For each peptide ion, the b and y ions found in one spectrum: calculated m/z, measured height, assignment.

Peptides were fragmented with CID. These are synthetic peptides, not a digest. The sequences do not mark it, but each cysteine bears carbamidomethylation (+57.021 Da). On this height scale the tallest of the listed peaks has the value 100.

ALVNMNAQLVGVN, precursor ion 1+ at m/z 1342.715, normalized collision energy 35
m/z: 629.362 Int.: 2 y6
m/z: 643.323 Int.: 1 b6
m/z: 714.360 Int.: 2 b7
m/z: 814.442 Int.: 1 y8
m/z: 842.419 Int.: 7 b8
m/z: 955.503 Int.: 24 b9
m/z: 1054.571 Int.: 76 b10
m/z: 1059.525 Int.: 3 y10
m/z: 1111.593 Int.: 23 b11
m/z: 1158.594 Int.: 2 y11
m/z: 1210.661 Int.: 100 b12

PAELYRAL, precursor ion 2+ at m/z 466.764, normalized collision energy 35
m/z: 169.097 Int.: 32 b2
m/z: 203.139 Int.: 2 y2
m/z: 298.140 Int.: 36 b3
m/z: 359.240 Int.: 14 y3
m/z: 365.698 Int.: 17 b6++
m/z: 401.216 Int.: 19 b7++
m/z: 411.224 Int.: 26 b4
m/z: 522.303 Int.: 65 y4
m/z: 574.287 Int.: 4 b5
m/z: 635.388 Int.: 55 y5
m/z: 730.388 Int.: 3 b6
m/z: 764.430 Int.: 100 y6
m/z: 801.425 Int.: 4 b7
m/z: 835.467 Int.: 35 y7

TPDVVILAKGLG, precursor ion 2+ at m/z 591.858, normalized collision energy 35
m/z: 189.123 Int.: 2 y2
m/z: 199.108 Int.: 5 b2
m/z: 246.145 Int.: 3 y3
m/z: 314.135 Int.: 23 b3
m/z: 374.240 Int.: 26 y4
m/z: 385.760 Int.: 5 y8++
m/z: 413.203 Int.: 41 b4
m/z: 445.277 Int.: 48 y5
m/z: 469.289 Int.: 5 b9++
m/z: 492.808 Int.: 5 y10++
m/z: 497.800 Int.: 22 b10++
m/z: 512.271 Int.: 53 b5
m/z: 541.334 Int.: 29 y11++
m/z: 554.342 Int.: 96 b11++
m/z: 558.361 Int.: 51 y6
m/z: 625.356 Int.: 29 b6
m/z: 671.445 Int.: 99 y7
m/z: 738.440 Int.: 30 b7
m/z: 770.513 Int.: 100 y8
m/z: 809.477 Int.: 21 b8
m/z: 869.582 Int.: 11 y9
m/z: 937.572 Int.: 11 b9
m/z: 984.609 Int.: 13 y10
m/z: 994.593 Int.: 25 b10

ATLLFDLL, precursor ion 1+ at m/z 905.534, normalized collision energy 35
m/z: 399.260 Int.: 5 b4
m/z: 507.281 Int.: 4 y4
m/z: 546.329 Int.: 8 b5
m/z: 620.365 Int.: 6 y5
m/z: 661.356 Int.: 27 b6
m/z: 733.449 Int.: 6 y6
m/z: 774.440 Int.: 100 b7
m/z: 834.497 Int.: 4 y7

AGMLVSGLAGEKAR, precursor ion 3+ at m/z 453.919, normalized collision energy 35
m/z: 260.106 Int.: 9 b3
m/z: 373.190 Int.: 15 b4
m/z: 374.251 Int.: 3 y3
m/z: 401.233 Int.: 16 y8++
m/z: 444.749 Int.: 38 y9++
m/z: 472.259 Int.: 9 b5
m/z: 494.283 Int.: 100 y10++
m/z: 550.825 Int.: 43 y11++
m/z: 559.291 Int.: 3 b6
m/z: 560.315 Int.: 1 y5
m/z: 616.312 Int.: 21 b7
m/z: 644.856 Int.: 16 y13++

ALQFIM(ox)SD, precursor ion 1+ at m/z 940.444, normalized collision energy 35
m/z: 313.187 Int.: 8 b3
m/z: 368.112 Int.: 7 y3
m/z: 460.255 Int.: 28 b4
m/z: 481.196 Int.: 14 y4
m/z: 573.340 Int.: 73 b5
m/z: 628.265 Int.: 37 y5
m/z: 720.375 Int.: 100 b6
m/z: 756.323 Int.: 37 y6
m/z: 807.407 Int.: 79 b7
m/z: 869.407 Int.: 3 y7